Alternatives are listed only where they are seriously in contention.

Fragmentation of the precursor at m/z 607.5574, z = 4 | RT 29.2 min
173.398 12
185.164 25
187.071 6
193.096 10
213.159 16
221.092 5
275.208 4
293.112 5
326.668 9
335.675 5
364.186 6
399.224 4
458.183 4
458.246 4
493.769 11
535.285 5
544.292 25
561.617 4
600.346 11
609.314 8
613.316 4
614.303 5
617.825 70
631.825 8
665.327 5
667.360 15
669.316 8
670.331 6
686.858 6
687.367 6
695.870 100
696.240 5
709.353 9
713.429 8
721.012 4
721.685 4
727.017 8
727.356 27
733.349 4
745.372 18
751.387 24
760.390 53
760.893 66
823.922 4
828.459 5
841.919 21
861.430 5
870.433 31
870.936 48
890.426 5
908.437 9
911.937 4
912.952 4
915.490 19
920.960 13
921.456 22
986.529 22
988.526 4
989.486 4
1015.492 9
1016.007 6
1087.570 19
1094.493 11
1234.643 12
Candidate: VLGQ(deam)STTGYQ(deam)GVFTASDLSTHKK 0.95
Modifications: deamidation on Q4 and deamidation on Q10
Elemental formula: C106H167N27O38
Share of listed intensity explained: 85%
Cleavages seen: 16 of 22
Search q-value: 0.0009
Protein: Lipoprotein (FEAC_11280, A0A0D8FV87)
Location: 139-161
Species: Ferrimicrobium acidiphilum
Peak labels: 275.208 y2; 600.346 y5; 713.429 y6; 828.459 y7; 915.490 y8; 458.246 y8(2+); 986.529 y9; 493.769 y9(2+); 1087.570 y10; 544.292 y10(2+); 1234.643 y11; 617.825 y11(2+); 667.360 y12(2+); 695.870 y13(2+); 760.390 y14(2+); 841.919 y15(2+); 561.617 y15(3+); 870.433 y16(2+); 920.960 y17(2+); 614.303 y17(3+); 213.159 b2; 399.224 b4; 745.372 b8; 908.437 b9; 1094.493 b11; 535.285 y10-H2O(2+); 609.314 y11-NH3(2+); 686.858 y13-H2O(2+); 751.387 y14-H2O(2+); 861.430 y16-H2O(2+); 727.356 b8-H2O; 890.426 b9-H2O; 185.164 a2; 187.071 internal GQ(deam); 193.096 internal GY-CO; 221.092 internal GY; 293.112 internal YQ(deam); 760.893 y14(2+) isotope; 870.936 y16(2+) isotope; 921.456 y17(2+) isotope

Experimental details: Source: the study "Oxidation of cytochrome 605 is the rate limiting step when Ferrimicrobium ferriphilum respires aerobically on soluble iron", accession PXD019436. Sampled organism(s): Ferrimicrobium acidiphilum DSM 19497. The sample: run type: fraction series; strain: DSM 19497; material: cells; fraction: basic reverse phase fraction 11. The proteins had been digested by trypsin. The instrument was Orbitrap Fusion, and the fragmentation method was HCD.